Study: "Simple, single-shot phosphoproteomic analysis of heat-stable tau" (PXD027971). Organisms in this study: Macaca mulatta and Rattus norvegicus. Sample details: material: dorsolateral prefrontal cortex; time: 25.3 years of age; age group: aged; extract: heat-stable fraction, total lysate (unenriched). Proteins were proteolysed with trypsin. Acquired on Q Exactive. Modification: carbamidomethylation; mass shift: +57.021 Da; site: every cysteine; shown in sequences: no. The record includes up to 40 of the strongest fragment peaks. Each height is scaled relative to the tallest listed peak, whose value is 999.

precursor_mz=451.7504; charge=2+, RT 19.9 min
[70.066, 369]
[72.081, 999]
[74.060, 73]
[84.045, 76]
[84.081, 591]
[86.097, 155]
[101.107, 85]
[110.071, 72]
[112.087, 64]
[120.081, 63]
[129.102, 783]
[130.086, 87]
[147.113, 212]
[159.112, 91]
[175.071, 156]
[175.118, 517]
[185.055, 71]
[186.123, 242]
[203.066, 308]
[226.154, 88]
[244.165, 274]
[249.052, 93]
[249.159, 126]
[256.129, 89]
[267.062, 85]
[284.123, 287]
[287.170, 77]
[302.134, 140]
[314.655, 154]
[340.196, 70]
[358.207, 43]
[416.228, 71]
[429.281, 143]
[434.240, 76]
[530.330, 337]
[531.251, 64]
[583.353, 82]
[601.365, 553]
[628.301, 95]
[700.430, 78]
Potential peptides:
* DSVATGKPK (prob. 0.99)
PTMs: none
Formula: C38H67N11O14
Calculated mass: 901.4869 Da
Share of listed intensity explained: 76%
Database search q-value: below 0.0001
Observed mass: 901.486 Da
Stretches of unproven order: D1-S2, G6-K7
Annotated peaks:
* 147.113 = y1
* 244.165 = y2
* 429.281 = y4
* 530.330 = y5
* 601.365 = y6
* 700.430 = y7
* 203.066 = b2
* 302.134 = b3
* 129.102 = y1-H2O
* 130.086 = y1-NH3
* 226.154 = y2-H2O
* 583.353 = y6-H2O
* 185.055 = b2-H2O
* 284.123 = b3-H2O
* 175.071 = a2
* 186.123 = int(GK)
* 287.170 = int(TGK)
* 358.207 = int(ATGK)
* 70.066 = immonium P
* 72.081 = immonium V
* 74.060 = immonium T
* 84.081 = immonium K-NH3
* 101.107 = immonium K